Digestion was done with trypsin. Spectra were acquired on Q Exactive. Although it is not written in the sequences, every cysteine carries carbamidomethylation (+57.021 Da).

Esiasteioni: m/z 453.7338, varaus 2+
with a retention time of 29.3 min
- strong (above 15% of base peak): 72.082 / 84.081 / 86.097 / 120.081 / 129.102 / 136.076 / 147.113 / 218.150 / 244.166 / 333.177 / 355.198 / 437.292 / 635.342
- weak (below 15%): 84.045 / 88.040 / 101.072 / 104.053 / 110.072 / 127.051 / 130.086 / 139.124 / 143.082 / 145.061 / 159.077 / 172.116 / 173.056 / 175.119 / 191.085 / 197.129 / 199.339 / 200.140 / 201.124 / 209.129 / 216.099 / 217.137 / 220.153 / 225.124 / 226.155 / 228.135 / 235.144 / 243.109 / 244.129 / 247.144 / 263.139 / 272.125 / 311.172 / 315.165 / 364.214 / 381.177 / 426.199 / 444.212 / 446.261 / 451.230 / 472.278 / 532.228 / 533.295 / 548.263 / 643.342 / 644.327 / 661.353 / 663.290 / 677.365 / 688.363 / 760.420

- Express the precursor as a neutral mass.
  Using (m/z − 1.00728) × 2, the mass is 905.453 Da.

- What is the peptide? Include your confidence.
    DGVYVEPK, almost certain

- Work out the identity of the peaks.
  72.082 is Imm-V, 84.045 is Imm-E-H2O, 84.081 is Imm-K-NH3, 88.040 is a1, 129.102 is y1-H2O, 130.086 is y1-NH3, 136.076 is Imm-Y, 145.061 is a2, 147.113 is y1, 173.056 is b2, 226.155 is y2-H2O, 244.129 is a3, 244.166 is y2, 272.125 is b3, 355.198 is y3-H2O, 472.278 is y4, 635.342 is y5

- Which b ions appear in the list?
  b2 and b3.

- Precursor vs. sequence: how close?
  m/z (calc) = 453.7320; error = +4.0 ppm.

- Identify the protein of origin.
  Phosphoribosylaminoimidazole-succinocarboxamide synthase (purC, A0A0B7GWX3, Treponema phagedenis), residues 212 to 219.